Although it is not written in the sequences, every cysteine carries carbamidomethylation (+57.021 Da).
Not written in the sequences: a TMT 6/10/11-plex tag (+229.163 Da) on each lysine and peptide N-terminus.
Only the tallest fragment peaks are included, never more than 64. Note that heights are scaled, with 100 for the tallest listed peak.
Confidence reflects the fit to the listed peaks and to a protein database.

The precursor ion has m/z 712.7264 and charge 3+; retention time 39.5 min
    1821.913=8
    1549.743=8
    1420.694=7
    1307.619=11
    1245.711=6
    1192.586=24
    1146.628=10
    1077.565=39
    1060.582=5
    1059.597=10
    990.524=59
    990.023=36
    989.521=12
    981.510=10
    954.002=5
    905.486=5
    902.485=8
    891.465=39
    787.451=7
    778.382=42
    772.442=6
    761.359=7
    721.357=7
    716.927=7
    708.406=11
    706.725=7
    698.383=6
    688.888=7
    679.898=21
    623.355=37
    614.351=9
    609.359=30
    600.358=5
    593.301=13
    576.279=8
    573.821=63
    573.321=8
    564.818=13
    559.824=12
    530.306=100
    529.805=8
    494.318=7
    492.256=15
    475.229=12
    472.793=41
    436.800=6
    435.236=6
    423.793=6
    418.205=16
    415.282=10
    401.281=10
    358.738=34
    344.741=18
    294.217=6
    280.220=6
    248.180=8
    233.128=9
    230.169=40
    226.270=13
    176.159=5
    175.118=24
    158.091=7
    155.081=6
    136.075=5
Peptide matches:
- KEIDDSVLGQTGPYR [confident, 99%]
Elemental formula: C88[13C]8H156N22[15N]2O30
Monoisotopic mass: 2135.1628 Da
Precursor error: -2.6 ppm
Intensity explained: 74%
Cleavages seen: 13 of 14
Protein: Mitochondrial import inner membrane translocase subunit TIM44 (TIMM44, O43615)
Neutral mass: 2135.157 Da
Residues the ladder does not order: P13-Y14
What each peak is: 530.31: b5^2+ | 573.82: b6^2+ | 990.52: y9 | 778.38: y7 | 472.79: b4^2+ | 230.17: whole tag | 891.47: y8 | 1077.57: y10 | 623.36: b7^2+ | 358.74: b2^2+ | 1192.59: y11 | 175.12: y1 | 679.90: b8^2+ | 418.21: y3-NH3 | 492.26: y4 | 564.82: b6-H2O^2+ | 593.30: y5 | 475.23: y4-NH3 | 708.41: b9^2+ | 1307.62: y12 | 1059.60: b5 | 415.28: b3^2+ | 1146.63: b6 | 614.35: b7-H2O^2+ | 576.28: y5-NH3 | 1549.74: y14 | 1420.69: y13 | 706.73: p-H2O^3+ | 158.09: y1-NH3 | 721.36: y6 | 761.36: y7-NH3 | 435.24: y3 | 294.22: b1^2+ | 772.44: b10^2+ | 1245.71: b7 | 155.08: int. GP | 136.08: Imm-Y

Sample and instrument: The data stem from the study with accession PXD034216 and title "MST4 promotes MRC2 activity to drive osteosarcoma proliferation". organism=Homo sapiens. Proteins were proteolysed with trypsin. The instrument was Orbitrap Fusion, and the fragmentation method was HCD.